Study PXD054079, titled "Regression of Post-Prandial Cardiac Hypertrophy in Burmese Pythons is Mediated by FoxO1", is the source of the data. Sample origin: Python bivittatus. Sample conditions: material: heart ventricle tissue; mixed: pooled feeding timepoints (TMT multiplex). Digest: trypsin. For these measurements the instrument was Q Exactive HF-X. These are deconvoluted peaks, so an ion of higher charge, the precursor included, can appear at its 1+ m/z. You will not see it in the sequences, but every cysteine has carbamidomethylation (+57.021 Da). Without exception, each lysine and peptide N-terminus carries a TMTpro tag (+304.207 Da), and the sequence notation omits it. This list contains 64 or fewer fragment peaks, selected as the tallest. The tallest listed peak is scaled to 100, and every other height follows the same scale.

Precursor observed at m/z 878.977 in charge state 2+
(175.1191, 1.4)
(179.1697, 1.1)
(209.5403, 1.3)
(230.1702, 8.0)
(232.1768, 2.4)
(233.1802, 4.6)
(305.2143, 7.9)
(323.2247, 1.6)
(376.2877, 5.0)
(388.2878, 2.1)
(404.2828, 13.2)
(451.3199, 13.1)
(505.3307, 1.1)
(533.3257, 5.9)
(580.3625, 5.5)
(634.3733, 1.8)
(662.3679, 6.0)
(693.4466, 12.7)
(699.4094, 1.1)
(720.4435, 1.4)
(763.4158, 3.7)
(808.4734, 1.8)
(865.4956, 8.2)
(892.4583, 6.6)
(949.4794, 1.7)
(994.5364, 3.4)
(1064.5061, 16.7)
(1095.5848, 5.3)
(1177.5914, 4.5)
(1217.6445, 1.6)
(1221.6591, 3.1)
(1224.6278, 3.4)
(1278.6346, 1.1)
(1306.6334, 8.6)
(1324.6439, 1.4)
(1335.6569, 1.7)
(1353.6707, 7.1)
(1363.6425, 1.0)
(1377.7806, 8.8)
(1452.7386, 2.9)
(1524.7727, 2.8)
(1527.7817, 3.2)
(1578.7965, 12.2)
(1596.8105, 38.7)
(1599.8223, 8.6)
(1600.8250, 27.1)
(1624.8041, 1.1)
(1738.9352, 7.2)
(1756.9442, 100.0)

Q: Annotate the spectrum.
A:
- 305.2143: cleaved tag
- 376.2877: a1
- 404.2828: b1
- 451.3199: y1
- 505.3307: a2
- 533.3257: b2
- 580.3625: y2
- 634.3733: a3
- 662.3679: b3
- 693.4466: y3
- 763.4158: b4
- 808.4734: y4
- 865.4956: y5
- 892.4583: b5
- 949.4794: b6
- 994.5364: y6
- 1064.5061: b7
- 1095.5848: y7
- 1177.5914: b8
- 1224.6278: y8
- 1278.6346: a9
- 1306.6334: b9
- 1335.6569: y9-H2O
- 1353.6707: y9
- 1756.9442: p

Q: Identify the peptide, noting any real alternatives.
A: VEETEGDLEK (secure)

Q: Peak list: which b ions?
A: b1, b2, b3, b4, b5, b6, b7, b8 and b9.